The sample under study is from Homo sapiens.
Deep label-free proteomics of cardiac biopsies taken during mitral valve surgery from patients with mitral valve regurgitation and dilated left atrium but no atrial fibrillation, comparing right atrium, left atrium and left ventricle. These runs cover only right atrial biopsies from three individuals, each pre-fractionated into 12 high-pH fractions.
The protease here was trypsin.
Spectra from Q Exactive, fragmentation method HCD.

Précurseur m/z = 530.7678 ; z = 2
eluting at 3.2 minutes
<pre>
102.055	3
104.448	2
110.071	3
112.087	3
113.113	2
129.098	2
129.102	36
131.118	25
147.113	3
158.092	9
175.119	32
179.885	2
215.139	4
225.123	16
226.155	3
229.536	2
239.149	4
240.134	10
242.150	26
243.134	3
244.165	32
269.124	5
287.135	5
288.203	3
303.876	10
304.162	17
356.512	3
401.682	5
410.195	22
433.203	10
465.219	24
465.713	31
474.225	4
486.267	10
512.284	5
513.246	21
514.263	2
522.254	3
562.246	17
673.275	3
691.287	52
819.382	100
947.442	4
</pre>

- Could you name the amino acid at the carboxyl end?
  It is arginine (R).

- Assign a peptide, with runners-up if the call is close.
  {"LQKEEEER": "secure, 99%"}

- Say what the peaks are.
  y1 = 175.12; y2 = 304.16; y3 = 433.20; y4 = 562.25; y5 = 691.29; y6 = 819.38; y6²⁺ = 410.20; y7 = 947.44; y7²⁺ = 474.23; b2 = 242.15; y1-NH3 = 158.09; y2-NH3 = 287.14; y5-H2O = 673.28; y6-NH3²⁺ = 401.68; y7-H2O²⁺ = 465.22; y7-NH3²⁺ = 465.71; b2-NH3 = 225.12; p-NH3²⁺ = 522.25; Imm-E = 102.06; Imm-R-NH3 = 112.09

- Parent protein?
  Calcium-dependent secretion activator 1 (CADPS, Q9ULU8), residues 108 to 115.

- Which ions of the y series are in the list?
  y1, y2, y3, y4, y5, y6 and y7.

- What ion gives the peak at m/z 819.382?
  At m/z 819.382: y6, corresponding to the last 6 residues (KEEEER), charge 1+.